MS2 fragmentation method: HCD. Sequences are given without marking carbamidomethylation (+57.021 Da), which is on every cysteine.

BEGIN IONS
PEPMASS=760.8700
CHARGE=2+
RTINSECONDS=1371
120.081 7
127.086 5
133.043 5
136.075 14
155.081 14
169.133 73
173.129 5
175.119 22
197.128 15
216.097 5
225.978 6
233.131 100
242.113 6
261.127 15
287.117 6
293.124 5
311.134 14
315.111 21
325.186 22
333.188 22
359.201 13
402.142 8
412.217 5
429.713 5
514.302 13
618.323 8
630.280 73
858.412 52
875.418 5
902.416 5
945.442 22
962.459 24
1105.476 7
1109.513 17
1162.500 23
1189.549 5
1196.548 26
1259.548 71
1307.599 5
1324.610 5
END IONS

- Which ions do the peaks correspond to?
  120.081 imm F | 169.133 a(2) | 175.119 y(1) | 197.128 b(2) | 325.186 b(3) | 333.188 y(3) | 412.217 b(4) | 618.323 y(6) | 875.418 y(8) | 962.459 y(9) | 1109.513 y(10) | 1196.548 y(11) | 1324.610 y(12)

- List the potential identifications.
  PVQSFSQEAVDTGR
Assignment confidence: confident, 99%
Apparently also in the isolation window: M(ox)LPGCSPSCPLER, 2+, precursor 760.34. Ions: 261.127 b(2) | 858.412 y(7) | 945.442 y(8) | 1105.476 y(9) | 1162.500 y(10) | 1259.548 y(11)